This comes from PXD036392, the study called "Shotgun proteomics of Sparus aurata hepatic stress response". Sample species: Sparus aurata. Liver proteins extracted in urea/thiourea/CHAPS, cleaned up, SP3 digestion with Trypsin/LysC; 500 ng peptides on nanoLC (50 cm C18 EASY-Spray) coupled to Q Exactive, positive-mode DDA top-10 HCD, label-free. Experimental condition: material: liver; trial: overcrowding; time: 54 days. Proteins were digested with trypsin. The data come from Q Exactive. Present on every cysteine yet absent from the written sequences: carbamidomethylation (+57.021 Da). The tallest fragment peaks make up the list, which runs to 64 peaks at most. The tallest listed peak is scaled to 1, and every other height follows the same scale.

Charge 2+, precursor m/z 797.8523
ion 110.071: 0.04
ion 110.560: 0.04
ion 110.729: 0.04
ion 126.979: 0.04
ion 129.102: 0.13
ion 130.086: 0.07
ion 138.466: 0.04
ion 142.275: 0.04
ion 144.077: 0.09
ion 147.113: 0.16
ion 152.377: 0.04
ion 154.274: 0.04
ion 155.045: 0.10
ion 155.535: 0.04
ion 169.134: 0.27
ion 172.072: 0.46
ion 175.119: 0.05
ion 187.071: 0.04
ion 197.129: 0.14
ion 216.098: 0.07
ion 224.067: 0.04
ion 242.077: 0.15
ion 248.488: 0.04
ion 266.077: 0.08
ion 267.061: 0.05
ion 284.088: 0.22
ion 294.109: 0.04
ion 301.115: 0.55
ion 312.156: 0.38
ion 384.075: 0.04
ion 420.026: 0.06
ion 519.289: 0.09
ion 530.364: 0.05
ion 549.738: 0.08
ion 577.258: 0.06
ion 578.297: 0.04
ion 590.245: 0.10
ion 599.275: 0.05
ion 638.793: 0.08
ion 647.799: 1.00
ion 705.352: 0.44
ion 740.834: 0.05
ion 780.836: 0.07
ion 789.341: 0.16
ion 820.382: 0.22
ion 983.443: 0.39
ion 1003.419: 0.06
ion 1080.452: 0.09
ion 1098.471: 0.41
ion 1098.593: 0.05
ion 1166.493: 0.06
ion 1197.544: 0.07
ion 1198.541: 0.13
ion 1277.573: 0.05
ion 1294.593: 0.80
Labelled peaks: 129.102 is y1-H2O, 130.086 is y1-NH3, 144.077 is a2, 147.113 is y1, 155.045 is b2-NH3, 169.134 is internal-PV-CO, 172.072 is b2, 187.071 is internal-GE, 197.129 is internal-PV, 284.088 is b3-NH3, 301.115 is b3, 312.156 is internal-PVD, 519.289 is y4, 549.738 is y9++, 590.245 is internal-PVDYD, 599.275 is y10++, 638.793 is y11-H2O++, 647.799 is y11++, 705.352 is y6, 740.834 is y13++, 789.341 is precursor-NH3++, 820.382 is y7, 983.443 is y8, 1080.452 is y9-H2O, 1098.471 is y9, 1197.544 is y10, 1277.573 is y11-NH3, 1294.593 is y11
Assignment: NGEPVDYDGERSEK (99%)
Mods: none; Calculated monoisotopic mass: 1593.6907 Da; Precursor error: -0.4 ppm; Explained intensity: 82%; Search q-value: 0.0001; Source protein: Protein disulfide-isomerase A4 (PDIA4, A0A671WKI0); Protein's organism: Sparus aurata